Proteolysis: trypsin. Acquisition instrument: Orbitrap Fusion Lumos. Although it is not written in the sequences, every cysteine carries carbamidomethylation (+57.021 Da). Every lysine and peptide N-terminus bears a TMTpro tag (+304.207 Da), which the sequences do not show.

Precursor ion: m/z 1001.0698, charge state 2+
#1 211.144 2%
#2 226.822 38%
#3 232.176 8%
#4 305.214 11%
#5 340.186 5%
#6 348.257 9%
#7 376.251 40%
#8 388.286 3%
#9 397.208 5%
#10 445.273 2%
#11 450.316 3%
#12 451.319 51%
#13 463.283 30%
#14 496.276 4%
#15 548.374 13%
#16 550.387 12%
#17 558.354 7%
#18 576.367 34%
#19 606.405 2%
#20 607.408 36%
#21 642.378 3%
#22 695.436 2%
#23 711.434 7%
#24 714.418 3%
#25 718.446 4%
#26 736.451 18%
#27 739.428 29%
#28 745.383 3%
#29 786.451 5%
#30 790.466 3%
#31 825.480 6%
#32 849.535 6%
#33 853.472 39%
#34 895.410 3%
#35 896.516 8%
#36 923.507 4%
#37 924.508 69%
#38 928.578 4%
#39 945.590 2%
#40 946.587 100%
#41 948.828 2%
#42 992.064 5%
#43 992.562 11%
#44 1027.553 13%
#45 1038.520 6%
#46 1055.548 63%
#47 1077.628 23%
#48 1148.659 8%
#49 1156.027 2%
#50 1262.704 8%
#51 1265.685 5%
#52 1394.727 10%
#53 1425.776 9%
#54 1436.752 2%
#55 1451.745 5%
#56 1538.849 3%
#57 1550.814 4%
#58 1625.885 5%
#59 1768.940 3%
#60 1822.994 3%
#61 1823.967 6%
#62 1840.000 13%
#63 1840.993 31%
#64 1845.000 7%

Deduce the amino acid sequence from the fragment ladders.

From precursor m/z 1001.0698 and charge 2+, the neutral mass comes to 2000.125 Da.

y ions, from the C-terminus, starting at water plus a proton (19.018):
y1 451.319: +432.301 = K(+304.21)
y2 550.387: +99.068 = V
y3 607.408: +57.021 = G
y4 736.451: +129.043 = E
y5 849.535: +113.084 = L/I
y6 946.587: +97.052 = P
y7 1077.628: +131.041 = M
y8 1148.659: +71.031 = A
y9 1262.704: +114.045 = N
y10 1425.776: +163.072 = Y
y11 1538.849: +113.073 = L/I
y12 1625.885: +87.036 = S
Going from the last y ion to the whole peptide (MH+): 375.25 = A with the terminal +304.21

b series, N-terminal end first, starting from the mass of a proton (1.007):
b1 376.251: +375.244 = A with the terminal +304.21
b2 463.283: +87.032 = S
b3 576.367: +113.084 = L/I
b4 739.428: +163.061 = Y
b5 853.472: +114.044 = N
b6 924.508: +71.036 = A
b7 1055.548: +131.040 = M
b9 1265.685: +210.137 = possibly L/I + P (order not shown)
b10 1394.727: +129.042 = E
b11 1451.745: +57.018 = G
b12 1550.814: +99.069 = V
Step from the last b ion to MH+ less water: 432.31 = K(+304.21)

The matched peptide is ASIYNAMPLEGVK, calculated mass 2000.126 Da. Telling L from I takes more than these masses.

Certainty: confident
Fragment ions: 451.319 is y1, 550.387 is y2, 607.408 is y3, 736.451 is y4, 849.535 is y5, 946.587 is y6, 1077.628 is y7, 1148.659 is y8, 1262.704 is y9, 1425.776 is y10, 1538.849 is y11, 1625.885 is y12, 376.251 is b1, 463.283 is b2, 576.367 is b3, 739.428 is b4, 853.472 is b5, 924.508 is b6, 1055.548 is b7, 1265.685 is b9, 1394.727 is b10, 1451.745 is b11, 1550.814 is b12, 718.446 is y4-H2O, 928.578 is y6-H2O, 445.273 is b2-H2O, 558.354 is b3-H2O, 1038.520 is b7-NH3, 348.257 is a1, 548.374 is a3, 711.434 is a4, 825.480 is a5, 896.516 is a6, 1027.553 is a7, 992.064 is precursor-H2O 2+, 992.562 is precursor-NH3 2+, 211.144 is internal PL, 340.186 is internal PLE, 397.208 is internal PLEG, 496.276 is internal PLEGV, 305.214 is intact tag